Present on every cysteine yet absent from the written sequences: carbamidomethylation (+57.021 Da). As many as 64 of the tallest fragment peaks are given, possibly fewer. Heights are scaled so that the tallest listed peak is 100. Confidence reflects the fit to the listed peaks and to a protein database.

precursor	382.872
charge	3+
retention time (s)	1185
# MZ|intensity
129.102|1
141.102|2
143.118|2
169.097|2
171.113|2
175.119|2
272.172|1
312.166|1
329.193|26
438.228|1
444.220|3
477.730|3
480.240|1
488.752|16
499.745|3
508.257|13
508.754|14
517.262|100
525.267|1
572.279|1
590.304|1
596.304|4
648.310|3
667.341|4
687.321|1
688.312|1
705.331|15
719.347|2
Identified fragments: y1 175.119 | y2 272.172 | y3 329.193 | y4 444.220 | y5 572.279 | y6 719.347 | y8^2+ 488.752 | y9^2+ 517.262 | b2 171.113 | y3-17 312.166 | y8-17^2+ 480.240 | y9-18^2+ 508.257 | y9-17^2+ 508.754 | a2 143.118
Peptide: LGTRFQDGPR
ID confidence: high, 99%
PTMs: none
Chemical formula: C49H79N17O15
Neutral mass: 1145.594 Da

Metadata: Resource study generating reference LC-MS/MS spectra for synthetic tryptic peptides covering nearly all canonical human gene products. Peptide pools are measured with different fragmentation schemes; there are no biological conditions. The sample: run type: standard. Precursors were fragmented using HCD. No biological sample was used; the peptides were synthesised.